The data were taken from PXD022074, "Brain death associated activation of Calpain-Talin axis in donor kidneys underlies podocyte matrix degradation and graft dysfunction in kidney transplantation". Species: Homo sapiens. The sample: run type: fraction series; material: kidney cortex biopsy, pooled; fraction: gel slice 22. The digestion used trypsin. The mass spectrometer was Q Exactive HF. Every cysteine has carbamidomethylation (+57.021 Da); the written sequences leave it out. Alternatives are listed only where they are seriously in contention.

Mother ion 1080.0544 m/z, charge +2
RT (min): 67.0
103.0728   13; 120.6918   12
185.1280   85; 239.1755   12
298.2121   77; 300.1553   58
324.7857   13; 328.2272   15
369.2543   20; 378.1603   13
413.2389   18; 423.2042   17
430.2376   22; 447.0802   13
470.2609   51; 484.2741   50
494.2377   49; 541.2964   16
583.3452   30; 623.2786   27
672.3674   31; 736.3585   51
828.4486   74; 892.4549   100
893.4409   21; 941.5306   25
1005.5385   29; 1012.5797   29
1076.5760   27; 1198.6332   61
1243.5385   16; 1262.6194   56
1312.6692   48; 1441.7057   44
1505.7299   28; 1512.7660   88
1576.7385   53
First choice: ALLADVAENGEALGVLEATM(ox)R
Est. probability: 99%
Formula: C91H155N25O33S; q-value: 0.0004; Protein: Protein amnionless (AMN, Q9BXJ7); Taxon: Homo sapiens; Stretches of unproven order: A1-L2, E8-N9, G10-E11, G14-V15, T19-R21
Fragment annotation: y3 at 423.20, y4 at 494.24, y5 at 623.28, y6 at 736.36, y8 at 892.45, y9 at 1005.54, y10 at 1076.58, y12 at 1262.62, y14 at 1505.73, y15 at 1576.74, b2 at 185.13, b3 at 298.21, b4 at 369.25, b5 at 484.27, b6 at 583.35, y4-64 at 430.24, y6-64 at 672.37, y10-64 at 1012.58, y12-64 at 1198.63, y15-64 at 1512.77, internal LAD at 300.16, internal LLAD at 413.24